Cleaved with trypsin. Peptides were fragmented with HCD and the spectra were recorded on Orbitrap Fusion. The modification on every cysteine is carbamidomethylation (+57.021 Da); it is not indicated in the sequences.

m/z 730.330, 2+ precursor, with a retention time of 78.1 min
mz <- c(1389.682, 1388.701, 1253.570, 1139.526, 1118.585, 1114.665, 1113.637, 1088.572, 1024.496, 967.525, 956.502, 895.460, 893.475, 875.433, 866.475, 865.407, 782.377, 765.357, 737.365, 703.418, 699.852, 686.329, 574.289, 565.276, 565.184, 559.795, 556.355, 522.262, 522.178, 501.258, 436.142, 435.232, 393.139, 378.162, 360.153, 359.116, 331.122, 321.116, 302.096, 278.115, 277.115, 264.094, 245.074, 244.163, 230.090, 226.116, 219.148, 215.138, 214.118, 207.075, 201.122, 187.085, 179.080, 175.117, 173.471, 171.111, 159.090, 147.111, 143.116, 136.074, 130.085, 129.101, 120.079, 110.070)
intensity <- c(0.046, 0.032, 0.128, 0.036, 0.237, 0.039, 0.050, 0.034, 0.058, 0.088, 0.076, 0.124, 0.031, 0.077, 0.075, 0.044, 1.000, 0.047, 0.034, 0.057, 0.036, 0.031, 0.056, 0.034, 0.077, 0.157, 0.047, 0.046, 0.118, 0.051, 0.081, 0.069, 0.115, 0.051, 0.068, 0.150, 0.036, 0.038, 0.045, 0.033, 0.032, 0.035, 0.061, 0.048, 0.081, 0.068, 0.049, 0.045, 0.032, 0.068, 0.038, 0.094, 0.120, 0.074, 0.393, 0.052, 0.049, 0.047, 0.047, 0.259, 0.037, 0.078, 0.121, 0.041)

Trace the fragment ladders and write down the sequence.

The precursor m/z of 730.330 at charge 2+ translates to a neutral mass of 1458.645 Da.

y ladder from the C-terminus, baseline water + proton = 19.018:
y1 175.117: +156.099 = R
y3 435.232: +260.115 = a gap, perhaps L/I + M(+15.99), or P + Y
y4 522.262: +87.030 = S
y6 782.377: +260.115 = a gap, perhaps L/I + M(+15.99), or P + Y
y7 895.460: +113.083 = L/I
y8 1024.496: +129.036 = E
y9 1139.526: +115.030 = D
y? 1253.570: +114.044 = a gap consistent with N, or G + G
MH+ exceeds the last y ion by 206.08, corresponding to Y with the terminal +43.01

Stepping through the b ions from the N-terminus, beginning from a proton (1.007):
b1 207.075: +206.068 = Y with the terminal +43.01
b2 264.094: +57.019 = G
b3 321.116: +57.022 = G
b4 436.142: +115.026 = D
b5 565.184: +129.042 = E

These singly charged ions give only part of the sequence: [Carbamyl]-YGGDEL[260.115 Da]S[260.115 Da]R. L is written for L/I.

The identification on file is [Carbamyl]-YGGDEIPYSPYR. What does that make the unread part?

The gap of 260.115 is PY, calculated 260.116.
The gap of 260.115 is PY, calculated 260.116.
Peptide mass: 1458.642 Da (calculated).

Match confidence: 90%
Identified fragments: 175.117 y1, 435.232 y3, 522.262 y4, 782.377 y6, 895.460 y7, 1024.496 y8, 1139.526 y9, 1253.570 y11, 207.075 b1, 264.094 b2, 321.116 b3, 436.142 b4, 565.184 b5, 765.357 y6-NH3, 179.080 a1, 245.074 int DE, 302.096 int GDE, 359.116 int GGDE, 136.074 imm(Y)